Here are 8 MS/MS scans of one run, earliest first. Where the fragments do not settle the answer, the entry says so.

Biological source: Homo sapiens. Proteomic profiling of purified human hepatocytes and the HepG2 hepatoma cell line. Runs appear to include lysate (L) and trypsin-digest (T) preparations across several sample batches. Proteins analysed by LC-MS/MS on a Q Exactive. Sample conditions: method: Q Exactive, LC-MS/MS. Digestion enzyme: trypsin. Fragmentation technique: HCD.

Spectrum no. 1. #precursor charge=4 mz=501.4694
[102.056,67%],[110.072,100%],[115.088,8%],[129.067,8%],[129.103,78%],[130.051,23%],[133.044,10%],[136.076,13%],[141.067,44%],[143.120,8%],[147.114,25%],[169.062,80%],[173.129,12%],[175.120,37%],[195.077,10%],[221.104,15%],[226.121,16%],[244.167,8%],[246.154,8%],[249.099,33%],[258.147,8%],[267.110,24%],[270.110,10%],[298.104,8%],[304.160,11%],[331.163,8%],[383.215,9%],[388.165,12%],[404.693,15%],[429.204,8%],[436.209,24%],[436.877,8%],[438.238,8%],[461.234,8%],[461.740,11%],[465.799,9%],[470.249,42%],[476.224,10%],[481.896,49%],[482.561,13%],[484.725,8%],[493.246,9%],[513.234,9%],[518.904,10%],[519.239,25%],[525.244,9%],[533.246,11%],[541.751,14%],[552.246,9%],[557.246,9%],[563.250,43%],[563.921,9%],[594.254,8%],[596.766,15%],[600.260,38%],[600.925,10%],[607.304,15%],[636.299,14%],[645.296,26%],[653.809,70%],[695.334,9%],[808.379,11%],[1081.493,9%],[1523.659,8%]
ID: EGEDEHPQC(+57.02)LNSHSHAR (almost certain)
Theoretical neutral mass: 2001.8347 Da
Mass error: +6.9 ppm
Cleavages seen: 11 of 16
Protein: Leukocyte immunoglobulin-like receptor subfamily A member 3 (LILRA3, Q8N6C8)
Species: Homo sapiens
Explained peaks: 110.072 is H immonium, 169.062 is b2-H2O, 653.809 is y11^2, 102.056 is a1, 481.896 is y12^3, 563.250 is y14^3, 470.249 is y4, 175.120 is y1, 249.099 is internal EH-H2O, 645.296 is y11-NH3^2, 267.110 is internal EH, 436.209 is y11^3, 226.121 is internal PQ, 404.693 is y7^2, 607.304 is y5, 596.766 is y10-NH3^2, 388.165 is internal C(+57.02)LN, 304.160 is y5^2, 808.379 is y7, 133.044 is C(cam) immonium, 383.215 is y3, 1081.493 is y9, 246.154 is y2, 298.104 is b3-H2O, 461.234 is y8^2

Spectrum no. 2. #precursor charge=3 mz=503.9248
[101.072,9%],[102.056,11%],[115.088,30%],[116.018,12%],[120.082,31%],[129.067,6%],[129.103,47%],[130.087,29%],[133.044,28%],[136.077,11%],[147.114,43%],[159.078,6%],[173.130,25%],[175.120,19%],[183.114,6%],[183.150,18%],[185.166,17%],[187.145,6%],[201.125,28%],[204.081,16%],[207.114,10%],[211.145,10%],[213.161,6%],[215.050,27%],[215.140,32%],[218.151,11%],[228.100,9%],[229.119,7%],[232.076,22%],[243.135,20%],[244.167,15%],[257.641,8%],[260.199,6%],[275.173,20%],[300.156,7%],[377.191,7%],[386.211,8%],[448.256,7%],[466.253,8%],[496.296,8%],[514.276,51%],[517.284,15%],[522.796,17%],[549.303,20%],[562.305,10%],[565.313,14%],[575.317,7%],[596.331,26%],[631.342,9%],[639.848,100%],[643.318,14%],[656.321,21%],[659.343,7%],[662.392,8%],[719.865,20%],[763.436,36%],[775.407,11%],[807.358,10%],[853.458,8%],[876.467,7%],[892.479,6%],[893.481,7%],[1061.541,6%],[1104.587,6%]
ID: AC(+57.02)SFIREAATQGAK (almost certain)
Theoretical neutral mass: 1508.7406 Da
Mass error: +7.9 ppm
Cleavages seen: 9 of 13
Protein: Omega-amidase NIT2 (NIT2, Q9NQR4)
Species: Homo sapiens
Explained peaks: 639.848 is y12^2, 129.103 is y1-H2O, 147.114 is y1, 120.082 is F immonium, 130.087 is y1-NH3, 201.125 is y2-NH3, 133.044 is C(cam) immonium, 596.331 is y11^2, 232.076 is b2, 275.173 is y3, 719.865 is y13^2, 522.796 is y10^2, 204.081 is a2, 102.056 is E immonium, 218.151 is y2, 101.072 is Q immonium, 466.253 is y9^2, 575.317 is y6, 129.067 is internal GA

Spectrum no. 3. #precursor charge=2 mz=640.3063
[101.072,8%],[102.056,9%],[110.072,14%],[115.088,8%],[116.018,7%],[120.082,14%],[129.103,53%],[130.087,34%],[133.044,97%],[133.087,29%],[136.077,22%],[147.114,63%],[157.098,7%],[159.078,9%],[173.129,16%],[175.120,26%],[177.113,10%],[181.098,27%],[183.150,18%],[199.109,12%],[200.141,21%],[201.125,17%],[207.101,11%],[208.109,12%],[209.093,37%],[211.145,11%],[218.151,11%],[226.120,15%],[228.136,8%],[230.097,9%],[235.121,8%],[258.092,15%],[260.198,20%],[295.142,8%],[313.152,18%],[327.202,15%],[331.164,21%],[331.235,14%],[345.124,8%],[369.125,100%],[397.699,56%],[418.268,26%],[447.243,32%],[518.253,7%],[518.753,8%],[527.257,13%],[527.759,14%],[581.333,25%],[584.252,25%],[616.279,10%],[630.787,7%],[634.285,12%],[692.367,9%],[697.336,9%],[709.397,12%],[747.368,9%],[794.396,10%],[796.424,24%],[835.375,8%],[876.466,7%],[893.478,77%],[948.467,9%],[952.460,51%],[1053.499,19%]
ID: Q(+0.98)PC(+57.02)PSQYSAIK (highly likely); or QPC(+57.02)PSQYSAIK via the M+1 peak (less likely)
Theoretical neutral mass: 1278.5914 Da
Mass error: +5.2 ppm
Cleavages seen: 9 of 10
Protein: 3'(2'),5'-bisphosphate nucleotidase 1 (BPNT1, O95861)
Species: Homo sapiens
Explained peaks under the best match: 369.125 is b3-H2O, 133.044 is C(cam) immonium, 893.478 is y8, 147.114 is y1, 129.103 is y1-H2O, 209.093 is b2-H2O, 130.087 is y1-NH3, 447.243 is y8^2, 418.268 is y4, 581.333 is y5, 796.424 is y7, 136.077 is Y immonium, 260.198 is y2, 313.152 is internal PSQ, 258.092 is internal PC(+57.02), 527.759 is y9^2 isotope, 331.235 is y3, 527.257 is y9^2, 634.285 is internal PSQYSA, 709.397 is y6, 199.109 is a2, 102.056 is a1, 692.367 is y6-NH3, 159.078 is internal SA, 230.097 is internal PC(+57.02)-CO, 518.753 is y9-H2O^2 isotope, 345.124 is internal C(+57.02)PS, 101.072 is Q immonium, 295.142 is internal PSQ-H2O, 518.253 is y9-H2O^2

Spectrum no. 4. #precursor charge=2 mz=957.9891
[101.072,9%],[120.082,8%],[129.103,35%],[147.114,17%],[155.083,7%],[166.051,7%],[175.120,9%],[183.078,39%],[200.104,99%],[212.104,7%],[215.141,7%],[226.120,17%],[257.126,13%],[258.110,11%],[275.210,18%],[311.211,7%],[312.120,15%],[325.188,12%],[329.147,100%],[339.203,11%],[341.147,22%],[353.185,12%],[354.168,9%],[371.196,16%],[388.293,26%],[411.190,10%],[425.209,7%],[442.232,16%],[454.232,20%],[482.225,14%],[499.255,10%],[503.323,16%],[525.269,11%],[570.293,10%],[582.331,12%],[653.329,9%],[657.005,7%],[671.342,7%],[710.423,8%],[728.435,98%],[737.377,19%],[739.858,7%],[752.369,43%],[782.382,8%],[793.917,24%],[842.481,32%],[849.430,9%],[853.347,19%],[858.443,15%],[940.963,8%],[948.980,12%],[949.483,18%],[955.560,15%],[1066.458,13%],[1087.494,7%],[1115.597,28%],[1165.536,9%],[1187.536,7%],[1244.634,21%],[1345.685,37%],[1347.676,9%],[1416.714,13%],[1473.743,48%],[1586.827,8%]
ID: AQELGATEC(+57.02)LNPQDLKK (almost certain)
Theoretical neutral mass: 1913.9517 Da
Mass error: +6.2 ppm
Cleavages seen: 14 of 16
Protein: Alcohol dehydrogenase 6 (ADH6, P28332)
Species: Homo sapiens
Explained peaks: 329.147 is b3, 200.104 is b2, 728.435 is y6, 1473.743 is y13, 183.078 is b2-NH3, 1345.685 is y11, 129.103 is y1-H2O, 842.481 is y7, 1115.597 is y9, 388.293 is y3, 793.917 is y14^2, 341.147 is internal PQD, 1244.634 is y10, 454.232 is internal PQDL, 737.377 is y13^2, 275.210 is y2, 949.483 is precursor-NH3^2, 226.120 is internal PQ, 147.114 is y1, 503.323 is y4, 371.196 is internal QEL, 442.232 is b4, 955.560 is y8, 312.120 is b3-NH3, 858.443 is y15^2, 482.225 is b5-NH3, 1416.714 is y12, 948.980 is precursor-H2O^2, 582.331 is internal PQDLK, 353.185 is internal QEL-H2O, 325.188 is internal LNP, 258.110 is internal QE, 570.293 is b6, 499.255 is b5, 653.329 is b7-H2O, 101.072 is Q immonium, 849.430 is y15-H2O^2, 710.423 is y6-H2O, 782.382 is b8-H2O, 1586.827 is y14, 425.209 is b4-NH3, 671.342 is b7, 1187.536 is b11, 212.104 is internal NP

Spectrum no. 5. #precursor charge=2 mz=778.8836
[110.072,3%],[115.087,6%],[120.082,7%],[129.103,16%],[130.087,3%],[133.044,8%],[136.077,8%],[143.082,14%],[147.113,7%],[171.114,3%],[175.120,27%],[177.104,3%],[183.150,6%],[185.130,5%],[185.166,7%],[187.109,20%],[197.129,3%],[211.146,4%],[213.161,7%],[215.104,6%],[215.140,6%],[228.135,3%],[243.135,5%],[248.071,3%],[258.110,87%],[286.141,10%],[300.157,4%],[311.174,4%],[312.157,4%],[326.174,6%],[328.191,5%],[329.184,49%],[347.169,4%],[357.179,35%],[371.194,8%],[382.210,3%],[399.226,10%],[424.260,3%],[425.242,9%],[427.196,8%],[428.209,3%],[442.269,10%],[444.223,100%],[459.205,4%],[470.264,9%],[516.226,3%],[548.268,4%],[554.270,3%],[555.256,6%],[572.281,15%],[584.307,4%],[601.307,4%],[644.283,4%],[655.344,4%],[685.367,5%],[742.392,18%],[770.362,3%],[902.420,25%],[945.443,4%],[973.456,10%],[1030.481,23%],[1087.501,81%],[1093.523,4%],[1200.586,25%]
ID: AAN(+0.98)VLGGAC(+57.02)GLQPGDR (almost certain)
Theoretical neutral mass: 1555.7413 Da
Mass error: +7.3 ppm
Cleavages seen: 13 of 15
Protein: Acyl-coenzyme A synthetase ACSM5, mitochondrial (ACSM5, Q6NUN0)
Species: Homo sapiens
Explained peaks: 444.223 is y4, 258.110 is b3, 1087.501 is y11, 329.184 is a4, 357.179 is b4, 175.120 is y1, 902.420 is y8, 1200.586 is y12, 1030.481 is y10, 187.109 is internal N(+0.98)V-CO, 742.392 is y7, 572.281 is y5, 143.082 is b2, 286.141 is internal AN(+0.98)V, 442.269 is a5, 973.456 is y9, 399.226 is internal AN(+0.98)VL, 470.264 is b5, 427.196 is y4-NH3, 133.044 is C(cam) immonium, 213.161 is internal VL, 185.166 is internal VL-CO, 215.104 is internal N(+0.98)V, 555.256 is y5-NH3, 115.087 is a2, 328.191 is internal N(+0.98)VL, 685.367 is y6, 584.307 is b7, 655.344 is b8, 459.205 is internal C(+57.02)GLQ, 347.169 is y3, 228.135 is internal LGG, 171.114 is internal LG, 554.270 is y5-H2O, 770.362 is precursor-NH3^2

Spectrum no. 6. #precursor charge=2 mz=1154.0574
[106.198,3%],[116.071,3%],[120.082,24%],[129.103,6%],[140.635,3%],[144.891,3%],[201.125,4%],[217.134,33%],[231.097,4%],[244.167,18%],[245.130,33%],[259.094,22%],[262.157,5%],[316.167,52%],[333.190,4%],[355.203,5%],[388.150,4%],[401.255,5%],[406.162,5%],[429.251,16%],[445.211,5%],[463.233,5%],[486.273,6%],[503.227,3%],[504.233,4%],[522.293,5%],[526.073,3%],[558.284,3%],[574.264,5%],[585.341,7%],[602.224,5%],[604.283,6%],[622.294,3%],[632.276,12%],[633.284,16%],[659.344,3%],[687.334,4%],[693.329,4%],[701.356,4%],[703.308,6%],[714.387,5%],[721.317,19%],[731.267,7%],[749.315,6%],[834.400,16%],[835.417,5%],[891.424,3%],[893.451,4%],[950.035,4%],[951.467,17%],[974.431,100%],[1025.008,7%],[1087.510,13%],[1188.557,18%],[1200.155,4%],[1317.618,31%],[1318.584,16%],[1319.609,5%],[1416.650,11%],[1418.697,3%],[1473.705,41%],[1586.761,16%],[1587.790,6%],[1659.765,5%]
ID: EEFPFALGVQ(+0.98)TLPQTC(+57.02)DEPK (almost certain)
Theoretical neutral mass: 2306.0777 Da
Mass error: +9.8 ppm
Cleavages seen: 11 of 19
Protein: Alpha-2-macroglobulin (A2M, P01023)
Species: Homo sapiens
Explained peaks: 974.431 is y8, 316.167 is internal PFA, 1473.705 is y13, 245.130 is internal FP, 217.134 is internal FP-CO, 1317.618 is y11, 120.082 is F immonium, 259.094 is b2, 721.317 is b6, 244.167 is y2, 1188.557 is y10, 951.467 is y17^2, 429.251 is internal PFAL, 834.400 is b7, 1586.761 is y14, 1087.510 is y9, 632.276 is b5-H2O, 1416.650 is y12, 585.341 is internal PFALGV, 731.267 is internal PQTC(+57.02)DE, 1025.008 is y18^2, 749.315 is y6, 703.308 is b6-H2O, 486.273 is internal PFALG, 129.103 is y1-H2O, 602.224 is internal PQTC(+57.02)D, 406.162 is b3, 463.233 is internal FPFA, 355.203 is y3-H2O, 231.097 is a2, 388.150 is b3-H2O, 693.329 is a6, 891.424 is b8

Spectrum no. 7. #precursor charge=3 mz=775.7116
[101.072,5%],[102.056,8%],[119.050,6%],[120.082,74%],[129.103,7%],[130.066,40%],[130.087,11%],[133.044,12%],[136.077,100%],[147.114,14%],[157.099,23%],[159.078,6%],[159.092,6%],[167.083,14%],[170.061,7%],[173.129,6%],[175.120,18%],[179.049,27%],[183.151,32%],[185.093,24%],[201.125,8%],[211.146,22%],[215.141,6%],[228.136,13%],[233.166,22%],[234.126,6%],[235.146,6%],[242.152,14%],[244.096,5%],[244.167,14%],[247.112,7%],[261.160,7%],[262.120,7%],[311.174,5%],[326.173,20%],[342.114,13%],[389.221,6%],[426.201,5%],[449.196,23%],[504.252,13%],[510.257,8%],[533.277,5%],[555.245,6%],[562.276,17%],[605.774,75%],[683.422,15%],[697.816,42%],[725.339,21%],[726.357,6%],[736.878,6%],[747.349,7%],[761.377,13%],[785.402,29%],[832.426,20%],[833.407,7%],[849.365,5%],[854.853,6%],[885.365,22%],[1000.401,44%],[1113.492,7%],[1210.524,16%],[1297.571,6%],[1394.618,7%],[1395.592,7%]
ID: FLQN(+0.98)SLGAVPSPIDC(+57.02)YLC(+57.02)NR (highly likely)
Theoretical neutral mass: 2324.0929 Da
Mass error: +8.6 ppm
Cleavages seen: 15 of 19
Protein: Cystathionine gamma-lyase (CTH, P32929)
Species: Homo sapiens
Explained peaks: 136.077 is Y immonium, 605.774 is y9^2, 120.082 is F immonium, 1000.401 is y7, 697.816 is y11^2, 183.151 is internal PI-CO, 185.093 is internal PS, 449.196 is y3, 157.099 is internal PS-CO, 233.166 is a2, 211.146 is internal PI, 885.365 is y6, 725.339 is y5, 326.173 is internal PID, 832.426 is b8, 175.120 is y1, 562.276 is y4, 1210.524 is y9, 167.083 is internal PS-H2O, 242.152 is internal LQ, 761.377 is b7, 504.252 is b4, 228.136 is internal GAV, 133.044 is C(cam) immonium, 510.257 is internal PSPID, 201.125 is internal SL, 747.349 is y12^2, 1394.618 is y11, 1113.492 is y8, 261.160 is b2, 1297.571 is y10, 173.129 is internal SL-CO, 389.221 is b3, 101.072 is Q immonium

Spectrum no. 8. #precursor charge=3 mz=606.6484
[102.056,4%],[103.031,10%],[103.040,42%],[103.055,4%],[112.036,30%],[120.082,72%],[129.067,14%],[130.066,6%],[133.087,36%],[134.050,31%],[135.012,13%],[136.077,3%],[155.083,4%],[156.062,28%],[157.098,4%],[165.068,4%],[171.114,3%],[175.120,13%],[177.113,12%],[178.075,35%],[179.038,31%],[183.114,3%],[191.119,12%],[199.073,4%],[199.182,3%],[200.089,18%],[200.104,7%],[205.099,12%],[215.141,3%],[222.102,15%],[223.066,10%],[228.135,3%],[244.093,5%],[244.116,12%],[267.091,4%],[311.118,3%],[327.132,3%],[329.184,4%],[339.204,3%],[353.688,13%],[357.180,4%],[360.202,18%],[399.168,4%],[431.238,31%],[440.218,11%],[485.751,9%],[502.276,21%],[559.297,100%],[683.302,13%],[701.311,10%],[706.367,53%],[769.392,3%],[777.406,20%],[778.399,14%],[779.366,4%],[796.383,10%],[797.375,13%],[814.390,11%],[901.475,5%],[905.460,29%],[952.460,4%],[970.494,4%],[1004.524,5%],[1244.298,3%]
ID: ENTLN(+0.98)QLVGAAFGAAGQR (more likely than not); or ENTLNQ(+0.98)LVGAAFGAAGQR (less likely)
Protein: Methylmalonate-semialdehyde/malonate-semialdehyde dehydrogenase [acylating], mitochondrial (ALDH6A1, Q02252)
Species: Homo sapiens
Explained peaks under the best match: 559.297 is y6, 120.082 is F immonium, 706.367 is y7, 431.238 is y4, 905.460 is y10, 502.276 is y5, 777.406 is y8, 360.202 is y3, 129.067 is internal GA, 797.375 is b7-NH3, 683.302 is b6-H2O, 175.120 is y1, 353.688 is y7^2, 205.099 is internal FG, 814.390 is b7, 440.218 is b4-H2O, 796.383 is b7-H2O, 701.311 is b6, 200.104 is internal GAA, 244.093 is b2, 1004.524 is y11, 102.056 is a1, 357.180 is internal LN(+0.98)Q, 329.184 is internal NTL, 157.098 is internal VG, 970.494 is b9, 952.460 is b9-H2O, 327.132 is b3-H2O, 228.135 is internal VGA, 215.141 is internal TL